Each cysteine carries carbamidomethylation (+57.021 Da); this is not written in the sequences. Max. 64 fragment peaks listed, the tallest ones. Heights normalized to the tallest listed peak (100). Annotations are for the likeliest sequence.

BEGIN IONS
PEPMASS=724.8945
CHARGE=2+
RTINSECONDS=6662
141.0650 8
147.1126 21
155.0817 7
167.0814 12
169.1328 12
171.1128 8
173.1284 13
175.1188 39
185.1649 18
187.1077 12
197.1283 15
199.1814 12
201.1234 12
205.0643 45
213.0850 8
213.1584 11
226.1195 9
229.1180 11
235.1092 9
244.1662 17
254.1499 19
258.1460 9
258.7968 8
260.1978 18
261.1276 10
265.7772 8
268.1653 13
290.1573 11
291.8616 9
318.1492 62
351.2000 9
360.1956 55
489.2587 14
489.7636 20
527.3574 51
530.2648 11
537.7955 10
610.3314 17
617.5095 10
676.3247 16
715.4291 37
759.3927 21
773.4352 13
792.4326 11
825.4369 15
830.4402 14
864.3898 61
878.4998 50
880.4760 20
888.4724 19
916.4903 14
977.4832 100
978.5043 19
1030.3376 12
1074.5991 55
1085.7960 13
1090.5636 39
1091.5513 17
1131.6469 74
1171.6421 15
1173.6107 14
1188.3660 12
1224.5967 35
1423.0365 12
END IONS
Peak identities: {"b2-CH4SO": 141.0650, "y1": 147.1126, "b2": 205.0643, "b3-CH4SO": 254.1499, "y2": 260.1978, "LGP internal": 268.1653, "a3": 290.1573, "b3": 318.1492, "y5": 527.3574, "y7": 715.4291, "y8": 878.4998, "y11": 1131.6469}
Top candidate: M(ox)GLGPVYSTPVALK
How sure: high, 99%
Mods: oxidation on M1 | Molecular formula: C66H109N15O19S | Species: Bdellovibrio bacteriovorus | Order not shown by the fragments: M1-G2, G4-V6, S8-T9, P10-A12

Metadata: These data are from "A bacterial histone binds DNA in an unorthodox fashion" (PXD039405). The sample: organism: Bdellovibrio bacteriovorus; material: cells; extract: whole cell extract; method: Q Exactive, HCD, 120 min gradient. Peptides were generated by digestion with trypsin. For these spectra the fragmentation method was HCD.